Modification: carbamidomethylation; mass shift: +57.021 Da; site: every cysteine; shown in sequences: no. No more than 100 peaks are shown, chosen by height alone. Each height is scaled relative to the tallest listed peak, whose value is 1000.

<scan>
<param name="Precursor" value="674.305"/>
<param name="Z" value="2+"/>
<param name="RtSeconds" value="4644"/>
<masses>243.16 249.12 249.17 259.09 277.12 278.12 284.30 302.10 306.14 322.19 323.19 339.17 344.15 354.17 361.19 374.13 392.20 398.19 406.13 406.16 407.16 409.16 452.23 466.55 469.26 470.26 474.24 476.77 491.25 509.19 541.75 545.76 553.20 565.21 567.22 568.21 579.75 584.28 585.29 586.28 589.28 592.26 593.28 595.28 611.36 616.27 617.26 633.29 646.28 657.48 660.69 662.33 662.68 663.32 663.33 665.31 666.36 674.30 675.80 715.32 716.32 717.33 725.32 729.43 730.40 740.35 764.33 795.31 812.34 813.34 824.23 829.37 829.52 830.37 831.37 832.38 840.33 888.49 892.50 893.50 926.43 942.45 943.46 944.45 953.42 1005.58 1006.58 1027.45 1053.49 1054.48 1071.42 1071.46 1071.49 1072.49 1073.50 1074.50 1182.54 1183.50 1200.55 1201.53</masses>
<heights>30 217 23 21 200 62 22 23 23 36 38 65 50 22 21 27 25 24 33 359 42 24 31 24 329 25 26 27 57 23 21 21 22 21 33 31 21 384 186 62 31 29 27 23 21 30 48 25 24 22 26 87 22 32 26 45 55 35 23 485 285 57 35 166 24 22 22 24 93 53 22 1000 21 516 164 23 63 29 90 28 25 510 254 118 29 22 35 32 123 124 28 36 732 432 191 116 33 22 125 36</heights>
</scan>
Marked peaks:
249.12  a2
259.09  internal-EE
277.12  b2
278.12  b2 13C
322.19  y2
406.16  b3
407.16  b3 13C
452.23  y3-17
469.26  y3
470.26  y3 13C
584.28  y4
585.29  y4 13C
592.26  y9-17^2+
616.27  b5-17
633.29  b5
665.31  parent-18^2+
674.30  parent^2+
715.32  y5
716.32  y5 13C
717.33  y5 13C2
764.33  b6
812.34  y6-17
813.34  y6-17 13C
829.37  y6
830.37  y6 13C
831.37  y6 13C2
942.45  y7
943.46  y7 13C
1053.49  y8-18
1054.48  y8-17
1071.49  y8
1072.49  y8 13C
1073.50  y8 13C2
1074.50  y8 13C3
1182.54  y9-18
1183.50  y9-17
1200.55  y9
Best match: FEELNMDFFR
Match probability: 99%
Formula: C62H86N14O18S; Theoretical neutral mass: 1346.5965 Da; Bonds covered: 8 of 9; Measured neutral mass: 1346.595 Da
Likely interfering peptide: DEVLYPVWLSK (2+, m/z 674.86): b3 344.15, y6 729.43, y7 892.50, y8 1005.58

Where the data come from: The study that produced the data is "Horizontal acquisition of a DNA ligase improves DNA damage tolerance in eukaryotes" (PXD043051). The specimen is from Adineta vaga. The enzyme used for digestion was trypsin. Data were collected on timsTOF Pro.